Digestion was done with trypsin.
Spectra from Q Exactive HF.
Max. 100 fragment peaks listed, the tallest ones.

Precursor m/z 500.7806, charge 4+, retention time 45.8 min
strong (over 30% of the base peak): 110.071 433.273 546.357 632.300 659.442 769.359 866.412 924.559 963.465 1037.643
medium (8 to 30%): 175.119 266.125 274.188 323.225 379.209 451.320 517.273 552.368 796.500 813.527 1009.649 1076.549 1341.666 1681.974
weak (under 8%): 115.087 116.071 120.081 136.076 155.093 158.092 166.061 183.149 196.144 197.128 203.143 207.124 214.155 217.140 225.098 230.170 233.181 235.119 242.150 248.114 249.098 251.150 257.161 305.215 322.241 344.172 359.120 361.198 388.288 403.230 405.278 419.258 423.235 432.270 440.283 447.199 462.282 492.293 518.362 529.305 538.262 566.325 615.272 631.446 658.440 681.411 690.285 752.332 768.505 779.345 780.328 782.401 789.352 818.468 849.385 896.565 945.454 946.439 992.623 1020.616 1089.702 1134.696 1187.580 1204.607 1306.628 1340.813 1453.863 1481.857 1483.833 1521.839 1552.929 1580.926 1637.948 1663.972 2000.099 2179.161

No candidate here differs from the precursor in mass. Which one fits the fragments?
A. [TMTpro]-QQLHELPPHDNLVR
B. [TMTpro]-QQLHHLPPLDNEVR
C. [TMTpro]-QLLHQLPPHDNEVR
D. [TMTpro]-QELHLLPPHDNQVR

[TMTpro]-QLLHQLPPHDNEVR, candidate C.

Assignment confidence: 99%
Peak identities:
- 110.071: H immonium
- 158.092: y1-NH3
- 175.119: y1
- 207.124: internal PH-CO
- 214.155: internal QL-CO
- 235.119: internal PH
- 242.150: internal QL
- 251.150: internal LH
- 257.161: y2-NH3
- 266.125: internal HQ
- 274.188: y2
- 305.215: intact tag
- 359.120: internal DNE
- 379.209: internal LHQ
- 403.230: y3
- 405.278: a1
- 433.273: b1
- 447.199: internal PPHD
- 492.293: internal LLHQ
- 517.273: y4
- 518.362: a2
- 546.357: b2
- 615.272: y5-NH3
- 631.446: a3
- 632.300: y5
- 659.442: b3
- 690.285: internal PPHDNE
- 752.332: y6-NH3
- 768.505: a4
- 769.359: y6
- 796.500: b4
- 849.385: y7-NH3
- 866.412: y7
- 896.565: a5
- 924.559: b5
- 945.454: y8-H2O
- 946.439: y8-NH3
- 963.465: y8
- 1009.649: a6
- 1020.616: b6-NH3
- 1037.643: b6
- 1076.549: y9
- 1134.696: b7
- 1187.580: y10-NH3
- 1204.607: y10
- 1341.666: y11
- 1483.833: b10
- 2000.099: precursor